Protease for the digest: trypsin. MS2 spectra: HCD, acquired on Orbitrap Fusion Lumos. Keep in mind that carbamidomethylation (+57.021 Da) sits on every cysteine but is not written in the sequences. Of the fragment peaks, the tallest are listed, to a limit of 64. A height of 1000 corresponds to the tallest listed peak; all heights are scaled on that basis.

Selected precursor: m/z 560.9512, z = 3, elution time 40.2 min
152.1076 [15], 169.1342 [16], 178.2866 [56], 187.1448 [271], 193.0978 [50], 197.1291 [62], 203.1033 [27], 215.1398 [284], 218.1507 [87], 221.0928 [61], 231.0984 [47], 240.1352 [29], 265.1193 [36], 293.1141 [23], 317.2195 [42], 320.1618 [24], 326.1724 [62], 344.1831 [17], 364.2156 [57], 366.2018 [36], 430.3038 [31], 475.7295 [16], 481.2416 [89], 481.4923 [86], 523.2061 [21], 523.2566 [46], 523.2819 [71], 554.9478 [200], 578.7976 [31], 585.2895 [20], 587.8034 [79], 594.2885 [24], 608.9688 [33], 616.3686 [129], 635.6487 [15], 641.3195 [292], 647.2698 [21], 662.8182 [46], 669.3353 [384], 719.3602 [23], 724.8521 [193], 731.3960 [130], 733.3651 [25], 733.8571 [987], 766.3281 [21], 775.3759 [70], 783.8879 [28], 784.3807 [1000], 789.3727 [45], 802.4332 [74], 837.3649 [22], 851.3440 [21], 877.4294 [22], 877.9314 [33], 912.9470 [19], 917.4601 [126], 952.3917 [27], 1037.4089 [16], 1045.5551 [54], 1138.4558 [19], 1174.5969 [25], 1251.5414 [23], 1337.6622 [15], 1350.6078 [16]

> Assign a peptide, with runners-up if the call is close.
- ITEYEKDAN[Deamidated]GELVAK | firm, 99%

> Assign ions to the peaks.
y14²⁺ (784.3807) | y13²⁺ (733.8571) | y12²⁺ (669.3353) | b2 (215.1398) | a2 (187.1448) | precursor-H2O³⁺ (554.9478) | y13-H2O²⁺ (724.8521) | y7 (731.3960) | y6 (616.3686) | y9 (917.4601) | y2 (218.1507) | y11²⁺ (587.8034) | y8 (802.4332) | y10²⁺ (523.2819) | y14-H2O²⁺ (775.3759) | b3-H2O (326.1724) | b2-H2O (197.1291) | y10 (1045.5551) | internal TE (231.0984) | y14³⁺ (523.2566) | y3 (317.2195) | internal EY-CO (265.1193) | y7²⁺ (366.2018) | y4 (430.3038) | y11-H2O²⁺ (578.7976) | internal TE-CO (203.1033) | y11 (1174.5969) | internal EY (293.1141) | b11 (1251.5414) | internal TEYE (523.2061) | b3 (344.1831) | b8²⁺ (475.7295) | y12 (1337.6622)